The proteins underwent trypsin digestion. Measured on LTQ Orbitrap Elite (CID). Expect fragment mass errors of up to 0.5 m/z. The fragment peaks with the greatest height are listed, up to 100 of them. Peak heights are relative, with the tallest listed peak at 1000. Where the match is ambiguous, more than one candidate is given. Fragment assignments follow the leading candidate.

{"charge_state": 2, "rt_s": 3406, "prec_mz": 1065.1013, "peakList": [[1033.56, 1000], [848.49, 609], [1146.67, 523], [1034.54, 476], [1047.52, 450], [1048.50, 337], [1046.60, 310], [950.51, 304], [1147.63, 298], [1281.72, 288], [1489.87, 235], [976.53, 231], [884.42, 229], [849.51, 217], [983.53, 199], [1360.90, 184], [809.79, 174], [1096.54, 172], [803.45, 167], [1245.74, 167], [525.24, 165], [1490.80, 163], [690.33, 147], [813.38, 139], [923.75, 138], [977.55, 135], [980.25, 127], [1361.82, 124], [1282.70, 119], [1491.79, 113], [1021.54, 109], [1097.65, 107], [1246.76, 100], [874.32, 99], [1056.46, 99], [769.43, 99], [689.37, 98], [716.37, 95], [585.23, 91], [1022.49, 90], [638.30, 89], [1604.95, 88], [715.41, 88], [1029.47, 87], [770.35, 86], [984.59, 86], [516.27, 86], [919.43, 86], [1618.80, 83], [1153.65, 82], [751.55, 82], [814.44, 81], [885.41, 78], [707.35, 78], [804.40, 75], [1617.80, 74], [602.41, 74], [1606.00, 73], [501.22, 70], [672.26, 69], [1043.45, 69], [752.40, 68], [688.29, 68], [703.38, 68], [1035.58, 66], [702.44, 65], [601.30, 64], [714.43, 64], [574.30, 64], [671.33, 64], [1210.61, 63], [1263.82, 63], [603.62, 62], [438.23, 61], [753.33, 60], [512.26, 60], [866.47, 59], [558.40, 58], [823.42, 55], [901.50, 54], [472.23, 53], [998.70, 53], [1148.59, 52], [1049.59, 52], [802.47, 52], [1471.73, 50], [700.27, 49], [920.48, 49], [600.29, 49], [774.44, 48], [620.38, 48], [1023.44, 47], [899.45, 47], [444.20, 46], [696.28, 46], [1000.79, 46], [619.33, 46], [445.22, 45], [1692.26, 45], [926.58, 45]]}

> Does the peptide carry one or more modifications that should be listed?
No reportable modification.

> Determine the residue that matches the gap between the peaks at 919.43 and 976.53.
The spacing of 57.10 matches glycine (G), whose residue mass is 57.02.

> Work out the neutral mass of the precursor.
2128.188 Da; that is (m/z − 1.00728) times 2.

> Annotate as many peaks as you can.
y11 1033.56 | y8 848.49 | y12 1146.67 | y11 iso1 1034.54 | y12 iso1 1147.63 | b13 1281.72 | y15 1489.87 | y10 976.53 | b8 884.42 | y8 iso1 849.51 | b9 983.53 | b10 1096.54 | y13 1245.74 | y5 525.24 | y15 iso1 1490.80 | y18++ 923.75 | y10 iso1 977.55 | y19++ 980.25 | b13 iso1 1282.70 | b10 iso1 1097.65 | y13 iso1 1246.76 | b7 769.43 | y6 638.30 | b16 1604.95 | b9 iso1 984.59 | y9 919.43 | y16 iso1 1618.80 | b11 1153.65 | y7 or b7-H2O 751.55 | b8 iso1 885.41 | y16 1617.80 | b16 iso1 1606.00 | b12 1210.61 | b13-H2O 1263.82 | y4 438.23 | b5 512.26 | b8-H2O 866.47 | y9-H2O 901.50 | y15-H2O 1471.73 | y9 iso1 920.48 | y6-H2O 620.38

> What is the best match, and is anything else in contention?
AVIVEKEDVLGGAPIISGYAK, probability 99%